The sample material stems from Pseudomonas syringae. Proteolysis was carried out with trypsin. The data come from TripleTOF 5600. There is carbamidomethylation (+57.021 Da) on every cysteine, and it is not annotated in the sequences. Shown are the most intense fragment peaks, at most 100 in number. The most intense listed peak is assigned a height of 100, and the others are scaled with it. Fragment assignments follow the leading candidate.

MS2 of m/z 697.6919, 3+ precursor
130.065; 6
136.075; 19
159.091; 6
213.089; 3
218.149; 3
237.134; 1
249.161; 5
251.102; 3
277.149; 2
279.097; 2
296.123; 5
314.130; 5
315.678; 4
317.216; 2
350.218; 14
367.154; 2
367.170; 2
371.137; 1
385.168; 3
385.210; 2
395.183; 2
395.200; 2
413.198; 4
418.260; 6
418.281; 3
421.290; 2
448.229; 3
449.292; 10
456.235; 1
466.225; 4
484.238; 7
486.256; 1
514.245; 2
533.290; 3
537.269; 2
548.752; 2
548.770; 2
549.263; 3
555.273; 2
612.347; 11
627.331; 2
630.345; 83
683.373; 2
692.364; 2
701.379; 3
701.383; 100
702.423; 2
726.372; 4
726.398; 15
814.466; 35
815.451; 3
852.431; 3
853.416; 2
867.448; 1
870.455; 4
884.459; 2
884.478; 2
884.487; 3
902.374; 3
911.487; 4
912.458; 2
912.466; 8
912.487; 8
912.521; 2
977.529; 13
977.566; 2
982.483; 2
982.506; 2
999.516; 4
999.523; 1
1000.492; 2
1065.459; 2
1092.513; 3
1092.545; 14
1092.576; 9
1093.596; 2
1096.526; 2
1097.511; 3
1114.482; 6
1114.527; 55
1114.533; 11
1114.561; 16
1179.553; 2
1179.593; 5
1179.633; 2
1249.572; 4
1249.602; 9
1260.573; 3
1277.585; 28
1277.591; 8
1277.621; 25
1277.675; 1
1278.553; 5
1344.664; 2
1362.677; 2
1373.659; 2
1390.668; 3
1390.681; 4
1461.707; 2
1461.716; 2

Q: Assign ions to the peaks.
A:
218.149 y2 +AK
317.216 y3 +V
418.260 y4 +T
533.290 y5 +D
630.345 y6 +P
315.678 y6 2+
701.383 y7 +A
814.466 y8 +I
977.529 y9 +Y
1092.545 y10 +D
1179.593 y11 +S
350.218 b3 +VLH
449.292 b4 +V
612.347 b5 +Y
726.398 b6 +N
912.466 b7 +W
999.516 b8 +S
1114.533 b9 +D
1277.591 b10 +Y
1390.681 b11 +I
1461.716 b12 +A
683.373 y7-H2O
1461.707 y13-H2O
448.229 b7-NH3 2+
982.483 b8-NH3
1096.526 b9-H2O
1097.511 b9-NH3
548.770 b9-H2O 2+
549.263 b9-NH3 2+
1260.573 b10-NH3
1373.659 b11-NH3
421.290 a4
884.478 a7
1249.602 a10
1362.677 a11
237.134 internal-HV
251.102 internal-DY-CO
279.097 internal-DY
385.168 internal-APDT
484.238 internal-PDTVA
136.075 Imm-Y
159.091 Imm-W

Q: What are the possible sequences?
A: VLHVYNWSDYIAPDTVAK (0.99)

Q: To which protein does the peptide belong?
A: Putrescine transport system substrate-binding protein (SAMN05444065_11218, A0AB38BWT3), residues 27 to 44 (other genes whose proteins hold it: 5).

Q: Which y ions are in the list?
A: y2, y3, y4, y5, y6, y7, y8, y9, y10 and y11.